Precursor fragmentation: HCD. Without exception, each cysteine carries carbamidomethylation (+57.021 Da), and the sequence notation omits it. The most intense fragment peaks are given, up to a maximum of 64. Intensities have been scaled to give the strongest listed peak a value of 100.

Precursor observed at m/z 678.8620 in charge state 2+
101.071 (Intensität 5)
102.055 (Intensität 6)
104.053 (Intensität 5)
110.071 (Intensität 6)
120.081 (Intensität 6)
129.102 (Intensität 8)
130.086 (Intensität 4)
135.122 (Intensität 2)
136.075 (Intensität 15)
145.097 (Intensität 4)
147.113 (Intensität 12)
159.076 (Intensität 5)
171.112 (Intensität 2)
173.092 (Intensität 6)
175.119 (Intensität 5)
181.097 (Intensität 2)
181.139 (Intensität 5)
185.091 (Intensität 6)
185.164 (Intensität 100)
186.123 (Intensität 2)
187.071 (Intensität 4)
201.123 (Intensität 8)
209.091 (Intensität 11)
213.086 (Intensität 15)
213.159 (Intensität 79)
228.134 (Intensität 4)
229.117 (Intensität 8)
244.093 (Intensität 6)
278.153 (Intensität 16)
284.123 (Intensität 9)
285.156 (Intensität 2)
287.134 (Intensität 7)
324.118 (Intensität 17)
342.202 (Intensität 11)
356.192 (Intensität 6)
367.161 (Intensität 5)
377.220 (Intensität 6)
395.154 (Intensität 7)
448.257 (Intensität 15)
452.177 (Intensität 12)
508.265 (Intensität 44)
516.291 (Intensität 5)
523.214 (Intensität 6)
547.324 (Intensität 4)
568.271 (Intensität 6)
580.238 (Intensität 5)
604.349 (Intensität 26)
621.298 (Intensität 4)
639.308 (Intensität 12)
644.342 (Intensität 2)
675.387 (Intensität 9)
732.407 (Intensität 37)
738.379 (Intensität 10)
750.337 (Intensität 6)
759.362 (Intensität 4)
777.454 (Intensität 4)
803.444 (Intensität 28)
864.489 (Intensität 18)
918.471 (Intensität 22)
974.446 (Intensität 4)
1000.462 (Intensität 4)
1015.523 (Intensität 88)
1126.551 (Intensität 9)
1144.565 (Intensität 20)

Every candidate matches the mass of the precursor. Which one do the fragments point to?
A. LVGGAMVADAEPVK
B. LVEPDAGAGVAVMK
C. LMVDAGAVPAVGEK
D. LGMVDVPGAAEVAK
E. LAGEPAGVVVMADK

It is B, LVEPDAGAGVAVMK. Matched b and y ions stand at 3 for A, 15 for B, 1 for C, 2 for D and 1 for E.

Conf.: 99%
Peak assignments:
185.164	a2
1015.523	y11
213.159	b2
508.265	y11++
732.407	y8
803.444	y9
604.349	y6
918.471	y10
1144.565	y12
278.153	y2
448.257	y4
213.086	int(PD)
147.113	y1
342.202	b3
1126.551	y12-H2O
284.123	int(PDA)
675.387	y7
129.102	y1-H2O
229.117	int(VE)
201.123	int(VE-CO)
244.093	int(DAG)
377.220	y3
102.055	imm(E)
185.091	int(PD-CO)
104.053	imm(M)
159.076	int(DA-CO)
187.071	int(DA)
228.134	int(AGV)
130.086	y1-NH3
547.324	y5
285.156	int(GAGV)
171.112	int(VA)